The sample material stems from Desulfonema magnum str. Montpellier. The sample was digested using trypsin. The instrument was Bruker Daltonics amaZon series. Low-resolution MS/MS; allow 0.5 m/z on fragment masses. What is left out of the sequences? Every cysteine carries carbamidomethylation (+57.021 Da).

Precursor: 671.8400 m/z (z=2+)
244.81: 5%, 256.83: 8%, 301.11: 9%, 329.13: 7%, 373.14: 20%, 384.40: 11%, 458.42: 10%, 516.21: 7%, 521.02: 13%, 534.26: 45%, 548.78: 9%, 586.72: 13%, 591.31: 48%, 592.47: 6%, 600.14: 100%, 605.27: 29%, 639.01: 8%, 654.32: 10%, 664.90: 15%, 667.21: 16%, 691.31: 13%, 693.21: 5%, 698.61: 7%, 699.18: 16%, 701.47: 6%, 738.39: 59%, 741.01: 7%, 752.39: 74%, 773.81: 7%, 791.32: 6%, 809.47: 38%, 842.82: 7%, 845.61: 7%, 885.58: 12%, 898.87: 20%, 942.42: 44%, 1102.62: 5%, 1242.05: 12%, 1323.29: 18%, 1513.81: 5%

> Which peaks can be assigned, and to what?
534.26	y4+
591.31	y5+
738.39	y6+
885.58	y7+
942.42	y8+
586.72	y10++
458.42	b5+
605.27	b6+
752.39	b7+
809.47	b8+
516.21	y4-H2O+
791.32	b8-H2O+
373.14	a4+
592.47	y5+ M+1

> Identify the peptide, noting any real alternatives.
- VAMVGFFGPMMR, 0.99

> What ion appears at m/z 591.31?
The identity of the m/z 591.31 peak is y5+: the last 5 residues (GPMMR), charge 1+.

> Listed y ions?
y4, y5, y6, y7, y8 and y10.

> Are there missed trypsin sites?
No, none.